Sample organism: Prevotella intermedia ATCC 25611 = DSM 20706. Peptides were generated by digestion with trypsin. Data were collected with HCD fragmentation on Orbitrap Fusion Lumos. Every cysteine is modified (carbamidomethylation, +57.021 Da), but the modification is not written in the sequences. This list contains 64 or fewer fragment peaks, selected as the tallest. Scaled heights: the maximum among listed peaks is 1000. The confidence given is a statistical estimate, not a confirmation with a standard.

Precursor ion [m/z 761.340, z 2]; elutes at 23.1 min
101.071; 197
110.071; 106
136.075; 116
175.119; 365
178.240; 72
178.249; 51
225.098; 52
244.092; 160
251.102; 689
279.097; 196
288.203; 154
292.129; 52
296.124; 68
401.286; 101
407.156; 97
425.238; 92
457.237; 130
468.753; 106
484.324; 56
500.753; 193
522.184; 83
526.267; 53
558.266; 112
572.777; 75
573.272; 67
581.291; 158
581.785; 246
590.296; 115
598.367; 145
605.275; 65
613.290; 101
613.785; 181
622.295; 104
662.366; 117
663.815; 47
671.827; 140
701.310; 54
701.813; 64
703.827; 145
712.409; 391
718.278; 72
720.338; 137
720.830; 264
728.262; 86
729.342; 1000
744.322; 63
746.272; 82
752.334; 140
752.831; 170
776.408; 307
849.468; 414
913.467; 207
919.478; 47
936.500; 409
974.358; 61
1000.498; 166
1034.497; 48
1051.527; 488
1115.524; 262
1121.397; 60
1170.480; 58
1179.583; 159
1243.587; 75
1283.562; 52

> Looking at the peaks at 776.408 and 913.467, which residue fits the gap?
Taking the difference yields 137.059, in agreement with histidine (H), residue mass 137.059.

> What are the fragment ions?
y1 +R = 175.119 | y2 +I = 288.203 | y3 +I = 401.286 | y5 +NM[+15.9949] = 662.366 | y6 +N = 776.408 | y7 +H = 913.467 | y7++ = 457.237 | y8 +S = 1000.498 | y8++ = 500.753 | y9 +D = 1115.524 | y9++ = 558.266 | y10 +Q = 1243.587 | y10++ = 622.295 | y11++ +Y = 703.827 | b2 +DY = 279.097 | b3 +Q = 407.156 | b4 +D = 522.184 | b6 +SH = 746.272 | b8 +NN = 974.358 | b9 +M[+15.9949] = 1121.397 | y4-CH4SO = 484.324 | y5-CH4SO = 598.367 | y6-CH4SO = 712.409 | y7-CH4SO = 849.468 | y7-CH4SO++ = 425.238 | y8-CH4SO = 936.500 | y8-CH4SO++ = 468.753 | y9-CH4SO = 1051.527 | y9-CH4SO++ = 526.267 | y10-CH4SO = 1179.583 | y10-CH4SO++ = 590.296 | y10-H2O++ = 613.290 | y10-NH3++ = 613.785 | y11-CH4SO++ = 671.827 | b6-H2O = 728.262 | b10-CH4SO = 1170.480 | b11-CH4SO = 1283.562 | a2 = 251.102 | a6 = 718.278 | precursor-CH4SO++ = 729.342 | precursor-H2O++ = 752.334 | precursor-NH3++ = 752.831 | internal SH = 225.098 | internal QD = 244.092 | internal YQ = 292.129 | immonium Q = 101.071 | immonium H = 110.071 | immonium Y = 136.075

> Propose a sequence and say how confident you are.
- DYQDSHNNM[+15.9949]IIR: 0.99

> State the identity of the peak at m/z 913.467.
It is y7 at m/z 913.467: the last 7 residues (HNNMIIR), charge 1+.

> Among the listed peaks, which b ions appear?
b2, b3, b4, b6, b8 and b9.